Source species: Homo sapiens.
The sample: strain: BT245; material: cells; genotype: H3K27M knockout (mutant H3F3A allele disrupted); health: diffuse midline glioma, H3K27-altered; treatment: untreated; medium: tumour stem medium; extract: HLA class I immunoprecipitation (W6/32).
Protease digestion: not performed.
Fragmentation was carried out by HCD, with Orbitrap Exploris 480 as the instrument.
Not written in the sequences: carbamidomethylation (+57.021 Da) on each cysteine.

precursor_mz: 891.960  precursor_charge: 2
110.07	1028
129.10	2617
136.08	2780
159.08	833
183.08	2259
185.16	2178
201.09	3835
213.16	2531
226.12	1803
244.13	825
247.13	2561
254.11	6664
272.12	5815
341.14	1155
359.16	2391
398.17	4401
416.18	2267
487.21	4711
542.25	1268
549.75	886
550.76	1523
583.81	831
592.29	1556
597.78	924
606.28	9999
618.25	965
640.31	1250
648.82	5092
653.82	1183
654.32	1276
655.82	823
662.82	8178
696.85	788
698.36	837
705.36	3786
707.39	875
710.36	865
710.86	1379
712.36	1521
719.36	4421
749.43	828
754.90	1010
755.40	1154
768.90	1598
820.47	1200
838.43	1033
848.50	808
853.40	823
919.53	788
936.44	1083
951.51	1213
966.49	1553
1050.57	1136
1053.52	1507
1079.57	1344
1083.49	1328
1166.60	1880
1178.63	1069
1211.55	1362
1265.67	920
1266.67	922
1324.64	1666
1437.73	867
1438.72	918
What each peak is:
* 247.13 = y2 +LD
* 201.09 = b2 +[Acetyl]-AS
* 272.12 = b3 +A
* 359.16 = b4 +S
* 416.18 = b5 +G
* 487.21 = b6 +A
* 1083.49 = b11
* 542.25 = b11(2+)
* 1211.55 = b12 +Q
* 606.28 = b12(2+)
* 1324.64 = b13 +I
* 662.82 = b13(2+)
* 719.36 = b14(2+) +L
* 768.90 = b15(2+) +V
* 183.08 = b2-H2O
* 254.11 = b3-H2O
* 341.14 = b4-H2O
* 398.17 = b5-H2O
* 936.44 = b10-H2O
* 653.82 = b13-H2O(2+)
* 710.36 = b14-H2O(2+)
* 710.86 = b14-NH3(2+)
* 244.13 = a3
* 159.08 = int SA
* 185.16 = int LV-CO
* 213.16 = int LV
* 110.07 = imm(H)
* 654.32 = b13-H2O(2+) M+1
Ranking:
1. [Acetyl]-ASASGAMAKHEQILVLD (prob. 99%)
Elemental formula: C76H127N21O26S
Calculated monoisotopic mass: 1781.8982 Da
Explained intensity: 61%
Cleavages seen: 10 of 16
Protein: Vesicle-associated membrane protein-associated protein A (VAPA, Q9P0L0)
Location: 2-18